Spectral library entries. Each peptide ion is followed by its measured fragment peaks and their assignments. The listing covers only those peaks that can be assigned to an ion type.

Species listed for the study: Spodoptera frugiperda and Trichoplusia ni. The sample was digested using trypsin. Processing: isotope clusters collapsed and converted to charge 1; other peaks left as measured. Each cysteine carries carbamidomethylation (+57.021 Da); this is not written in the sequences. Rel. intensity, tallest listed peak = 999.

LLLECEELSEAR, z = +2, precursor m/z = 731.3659
-----
* 175.119 52 (y1)
* 199.181 450 (a2)
* 215.139 83 (int LE-CO)
* 227.176 467 (b2)
* 243.134 100 (int LE)
* 246.156 113 (y2)
* 290.081 45 (int EC)
* 340.260 71 (b3)
* 375.201 44 (y3)
* 403.165 45 (int LEC)
* 419.124 52 (int ECE)
* 462.232 178 (y4)
* 575.316 183 (y5)
* 704.359 250 (y6)
* 815.389 40 (y7-H2O)
* 833.401 310 (y7)
* 976.408 40 (y8-NH3)
* 993.431 971 (y8)
* 1104.456 172 (y9-H2O)
* 1122.475 999 (y9)
* 1217.541 38 (y10-H2O)
* 1235.560 954 (y10)
* 1348.643 84 (y11)
-----
P(correct): 99%

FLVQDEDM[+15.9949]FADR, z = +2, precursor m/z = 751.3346
-----
* 120.081 409 (imm(F))
* 175.119 218 (y1)
* 233.165 944 (a2)
* 261.160 999 (b2)
* 290.143 46 (y2)
* 591.293 167 (y5-CH4SO)
* 655.281 61 (y5)
* 770.318 99 (y6)
* 835.353 185 (y7-CH4SO)
* 899.360 189 (y7)
* 950.385 663 (y8-CH4SO)
* 1014.383 562 (y8)
* 1078.451 461 (y9-CH4SO)
* 1124.429 141 (y9-H2O)
* 1125.416 146 (y9-NH3)
* 1142.445 668 (y9)
* 1177.515 576 (y10-CH4SO)
* 1241.513 434 (y10)
-----
P(correct): 99%

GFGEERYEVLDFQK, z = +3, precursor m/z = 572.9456
-----
* 120.081 267 (imm(F))
* 129.103 35 (y1-H2O)
* 130.087 20 (y1-NH3)
* 147.113 43 (y1)
* 177.103 421 (a2)
* 205.098 61 (b2)
* 257.161 22 (y2-H2O)
* 258.144 44 (y2-NH3)
* 275.171 31 (y2)
* 276.135 22 (int FQ)
* 422.239 82 (y3)
* 537.267 69 (y4)
* 650.351 70 (y5)
* 749.425 35 (y6)
* 968.414 52 (b8)
* 1041.531 19 (y8)
* 1067.485 18 (b9)
* 1197.628 18 (y9)
* 1277.581 19 (b11-H2O)
* 1326.671 130 (y10)
* 1455.712 71 (y11)
* 1495.715 81 (y12-NH3)
* 1512.735 999 (y12)
-----
P(correct): 99%

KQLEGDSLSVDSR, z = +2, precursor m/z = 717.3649
-----
* 175.119 36 (y1)
* 239.151 122 (b2-H2O)
* 240.134 152 (b2-NH3)
* 242.150 35 (int QL)
* 257.160 60 (b2)
* 262.151 482 (y2)
* 352.233 36 (b3-H2O)
* 360.151 18 (y3-NH3)
* 370.244 43 (b3)
* 476.244 18 (y4)
* 481.274 30 (b4-H2O)
* 499.285 38 (b4)
* 563.280 60 (y5)
* 671.341 33 (b6)
* 676.364 39 (y6)
* 708.367 33 (prec-H2O++)
* 763.395 258 (y7)
* 878.419 43 (y8)
* 935.443 427 (y9)
* 1046.477 43 (y10-H2O)
* 1064.487 502 (y10)
* 1172.583 185 (b11)
* 1177.571 848 (y11)
* 1287.615 139 (y12-H2O)
* 1288.597 176 (y12-NH3)
* 1305.630 245 (y12)
* 1433.723 999 (prec)
-----
P(correct): 99%